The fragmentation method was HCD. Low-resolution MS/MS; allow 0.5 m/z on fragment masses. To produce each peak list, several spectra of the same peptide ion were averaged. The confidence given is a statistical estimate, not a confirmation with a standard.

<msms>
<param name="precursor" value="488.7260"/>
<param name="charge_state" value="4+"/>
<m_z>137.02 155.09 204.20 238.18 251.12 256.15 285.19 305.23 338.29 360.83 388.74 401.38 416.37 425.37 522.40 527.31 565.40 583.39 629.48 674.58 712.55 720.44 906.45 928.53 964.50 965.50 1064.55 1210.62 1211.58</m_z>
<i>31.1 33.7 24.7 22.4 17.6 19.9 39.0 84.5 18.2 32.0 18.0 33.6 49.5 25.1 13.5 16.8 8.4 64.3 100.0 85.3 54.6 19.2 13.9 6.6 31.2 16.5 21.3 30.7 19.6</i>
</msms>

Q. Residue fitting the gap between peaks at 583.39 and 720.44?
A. The match is histidine (H): gap 137.05, residue mass 137.06.

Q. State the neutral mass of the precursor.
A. The value is 1950.875 Da, the product of (m/z − 1.00728) and 4.

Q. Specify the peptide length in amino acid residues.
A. 17 amino acid residues.

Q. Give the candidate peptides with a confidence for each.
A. YSGPTVHFVDEHYDTGK
Assignment confidence: 0.99
Other candidates: nothing close

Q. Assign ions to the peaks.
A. 204.20 y2, 305.23 y3, 583.39 y5, 720.44 y6, 360.83 y6^2+, 425.37 y7^2+, 964.50 y8, 1210.62 y10, 674.58 y11^2+, 251.12 b2, 565.40 y5-H2O, 965.50 y8 iso1, 1211.58 y10 iso1

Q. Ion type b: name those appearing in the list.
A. b2.

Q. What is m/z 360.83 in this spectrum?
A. m/z 360.83 is due to y6^2+, that is, the last 6 residues (HYDTGK), charge 2+.